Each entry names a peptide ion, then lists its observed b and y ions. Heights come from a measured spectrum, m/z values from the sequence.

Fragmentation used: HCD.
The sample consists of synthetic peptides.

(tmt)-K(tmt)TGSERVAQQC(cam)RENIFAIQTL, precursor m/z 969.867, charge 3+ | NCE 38
- 132.1019 (85) y_1
- 233.1496 (100) y_2
- 361.2082 (31) y_3
- 416.7683 (8) b_4(2+)
- 481.2896 (15) b_5(2+)
- 545.3293 (15) y_5
- 559.3401 (77) b_6(2+)
- 587.4281 (77) b_1
- 608.8743 (15) b_7(2+)
- 688.4758 (15) b_2
- 708.4222 (15) b_9(2+)
- 930.5173 (15) b_12(2+)
- 961.5718 (38) b_5
- 974.0151 (46) y_16(2+)
- 995.0386 (23) b_13(2+)
- 1038.5364 (15) y_17(2+)
- 1108.6022 (15) b_15(2+)
- 1182.1364 (38) b_16(2+)
- 1217.6549 (38) b_17(2+)
- 1274.1969 (23) b_18(2+)

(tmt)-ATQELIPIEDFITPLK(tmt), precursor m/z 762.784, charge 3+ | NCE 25
- 293.7099 (13) y_3(2+)
- 344.2338 (8) y_4(2+)
- 376.2757 (8) y_1
- 489.3598 (3) y_2
- 586.4125 (72) y_3
- 659.3562 (5) b_4
- 687.4603 (49) y_4
- 701.4132 (10) y_10(2+)
- 772.4402 (16) b_5
- 800.5443 (14) y_5
- 885.5243 (100) b_6
- 947.6127 (2) y_6
- 1062.6396 (3) y_7
- 1095.6611 (5) b_8
- 1191.6823 (2) y_8
- 1224.7037 (2) b_9
- 1339.7307 (7) b_10
- 1401.8191 (4) y_10
- 1486.7991 (4) b_11
- 1599.8832 (2) b_12

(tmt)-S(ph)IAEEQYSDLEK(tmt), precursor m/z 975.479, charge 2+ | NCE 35
- 376.2757 (100) y_1
- 397.1686 (44) b_1
- 505.3183 (42) y_2
- 510.2526 (2) b_2
- 581.2897 (15) b_3
- 618.4024 (99) y_3
- 710.3323 (13) b_4
- 733.4293 (21) y_4
- 820.4614 (42) y_5
- 839.3749 (8) b_5
- 967.4335 (7) b_6
- 983.5247 (28) y_6
- 1111.5833 (17) y_7
- 1130.4968 (4) b_7
- 1240.6259 (21) y_8
- 1332.5558 (3) b_9
- 1369.6685 (14) y_9
- 1440.7056 (17) y_10
- 1553.7897 (8) y_11

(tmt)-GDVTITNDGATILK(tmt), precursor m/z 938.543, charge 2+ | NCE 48
- 287.1917 (9) b_1
- 376.2757 (17) y_1
- 402.2186 (100) b_2
- 489.3598 (10) y_2
- 501.2870 (24) b_3
- 602.3347 (28) b_4
- 602.4438 (3) y_3
- 703.4915 (2) y_4
- 715.4188 (6) b_5
- 816.4664 (2) b_6
- 1045.5364 (2) b_8

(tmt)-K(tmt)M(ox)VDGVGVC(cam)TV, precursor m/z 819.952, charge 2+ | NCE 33
- 118.0863 (3) y_1
- 219.1339 (23) y_2
- 379.1646 (59) y_3
- 478.2330 (2) y_4
- 503.2938 (15) b_5(2+)
- 535.2545 (3) y_5
- 552.8280 (41) b_6(2+)
- 581.3387 (88) b_7(2+)
- 587.4281 (14) b_1
- 630.8729 (100) b_8(2+)
- 634.3229 (2) y_6
- 691.3444 (14) y_7
- 710.8882 (89) b_9(2+)
- 734.4635 (4) b_2
- 761.4121 (41) b_10(2+)
- 833.5319 (4) b_3
- 948.5588 (18) b_4
- 1005.5803 (4) b_5
- 1104.6487 (13) b_6
- 1161.6702 (11) b_7
- 1260.7386 (16) b_8
- 1420.7693 (3) b_9

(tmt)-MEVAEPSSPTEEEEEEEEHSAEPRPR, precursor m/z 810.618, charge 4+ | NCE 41
- 175.1190 (9) y_1
- 263.1664 (7) y_4(2+)
- 272.1717 (22) y_2
- 361.2107 (21) b_1
- 406.7223 (2) y_7(2+)
- 475.2518 (11) y_8(2+)
- 490.2533 (98) b_2
- 525.3256 (49) y_4
- 539.7731 (7) y_9(2+)
- 589.3217 (93) b_3
- 604.2944 (6) y_10(2+)
- 654.3682 (3) y_5
- 660.3588 (100) b_4
- 668.8157 (8) y_11(2+)
- 725.4053 (4) y_6
- 733.3369 (8) y_12(2+)
- 789.4014 (99) b_5
- 797.8582 (9) y_13(2+)
- 812.4373 (9) y_7
- 862.3795 (10) y_14(2+)
- 886.4542 (3) b_6
- 926.9008 (10) y_15(2+)
- 949.4962 (9) y_8
- 973.4862 (5) b_7
- 991.4221 (8) y_16(2+)
- 1041.9459 (11) y_17(2+)
- 1060.5182 (5) b_8
- 1078.5388 (3) y_9
- 1090.4723 (14) y_18(2+)
- 1133.9884 (4) y_19(2+)
- 1177.5044 (4) y_20(2+)
- 1207.5814 (2) y_10
- 1226.0308 (3) y_21(2+)
- 1336.6240 (2) y_11
- 1465.6666 (1) y_12

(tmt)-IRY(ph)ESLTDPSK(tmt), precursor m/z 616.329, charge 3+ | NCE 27
- 280.6839 (9) y_3(2+)
- 338.1974 (2) y_4(2+)
- 376.2757 (2) y_1
- 436.2175 (1) b_4(2+)
- 463.3078 (2) y_2
- 479.7335 (1) b_5(2+)
- 536.2755 (5) b_6(2+)
- 560.3605 (53) y_3
- 586.7993 (7) b_7(2+)
- 644.3128 (100) b_8(2+)
- 675.3875 (5) y_4
- 776.4351 (2) y_5
- 1071.5437 (1) b_6
- 1287.6184 (2) b_8

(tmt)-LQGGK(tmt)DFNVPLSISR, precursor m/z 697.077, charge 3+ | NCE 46
- 175.1190 (85) y_1
- 262.1510 (19) y_2
- 343.2543 (70) b_1
- 375.2350 (11) y_3
- 462.2671 (22) y_4
- 471.3128 (37) b_2
- 471.8105 (9) b_5(2+)
- 528.3343 (11) b_3
- 529.3240 (94) b_6(2+)
- 575.3511 (8) y_5
- 585.3558 (13) b_4
- 602.8582 (18) b_7(2+)
- 659.8796 (100) b_8(2+)
- 672.4039 (69) y_6
- 709.4138 (15) b_9(2+)
- 757.9402 (2) b_10(2+)
- 771.4723 (15) y_7
- 781.4486 (4) y_12(2+)
- 809.9594 (2) y_13(2+)
- 885.5153 (11) y_8
- 1032.5836 (41) y_9
- 1147.6106 (9) y_10
- 1318.7520 (3) b_8